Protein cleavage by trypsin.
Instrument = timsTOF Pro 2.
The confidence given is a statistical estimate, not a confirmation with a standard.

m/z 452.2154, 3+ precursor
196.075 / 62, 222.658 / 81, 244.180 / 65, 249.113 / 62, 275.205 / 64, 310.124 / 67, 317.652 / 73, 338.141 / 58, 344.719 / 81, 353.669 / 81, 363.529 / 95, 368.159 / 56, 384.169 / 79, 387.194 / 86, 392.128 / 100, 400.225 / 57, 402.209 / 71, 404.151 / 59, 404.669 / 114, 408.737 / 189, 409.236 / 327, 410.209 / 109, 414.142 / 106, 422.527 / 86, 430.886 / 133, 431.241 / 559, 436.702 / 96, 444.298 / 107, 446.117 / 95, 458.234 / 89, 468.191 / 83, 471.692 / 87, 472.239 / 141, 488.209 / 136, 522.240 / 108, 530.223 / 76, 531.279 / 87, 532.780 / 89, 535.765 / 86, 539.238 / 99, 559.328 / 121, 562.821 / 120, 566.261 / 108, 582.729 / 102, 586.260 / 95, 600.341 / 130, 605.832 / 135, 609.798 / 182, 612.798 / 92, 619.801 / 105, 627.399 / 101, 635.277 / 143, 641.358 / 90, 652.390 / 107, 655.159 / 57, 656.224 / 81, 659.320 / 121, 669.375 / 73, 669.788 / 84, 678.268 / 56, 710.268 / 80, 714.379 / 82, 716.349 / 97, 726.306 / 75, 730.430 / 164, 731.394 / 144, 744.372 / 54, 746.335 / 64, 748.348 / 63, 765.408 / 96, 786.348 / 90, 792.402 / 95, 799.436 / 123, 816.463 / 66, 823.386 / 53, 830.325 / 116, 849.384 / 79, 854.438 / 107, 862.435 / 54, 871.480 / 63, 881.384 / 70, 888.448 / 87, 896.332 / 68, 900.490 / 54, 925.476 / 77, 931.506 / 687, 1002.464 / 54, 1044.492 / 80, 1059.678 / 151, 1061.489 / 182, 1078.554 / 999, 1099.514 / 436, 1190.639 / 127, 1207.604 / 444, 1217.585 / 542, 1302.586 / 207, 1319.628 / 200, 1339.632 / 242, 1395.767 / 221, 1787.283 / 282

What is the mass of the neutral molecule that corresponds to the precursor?
Taking the proton mass 1.00728 off the m/z and then multiplying by 3 gives 1353.624 Da.

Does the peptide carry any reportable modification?
Yes. What should be reported: oxidation on M1.

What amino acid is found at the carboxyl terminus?
Arginine [R].

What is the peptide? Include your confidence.
M(+15.99)EFDEKDLRR - 99%

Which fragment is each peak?
y3+ (444.298); y3++ (222.658); y4+ (559.328); y6+ (816.463); y6++ (408.737); y7+ (931.506); y8+ (1078.554); y9+ (1207.604); y6-NH3+ (799.436); y6-NH3++ (400.225); y8-NH3++ (531.279); precursor-CH4SO+++ (430.886)

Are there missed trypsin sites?
2 altogether: after K6 and R9.

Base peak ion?
The ion y8+ accounts for m/z 1078.554: the last 8 residues (FDEKDLRR), charge 1+.

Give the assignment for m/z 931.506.
Ion: y7+. m/z: 931.506. Corresponds to the last 7 residues (DEKDLRR), charge 1+.

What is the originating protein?
Dynamin-2 (DNM2, P50570), residues 377 to 386.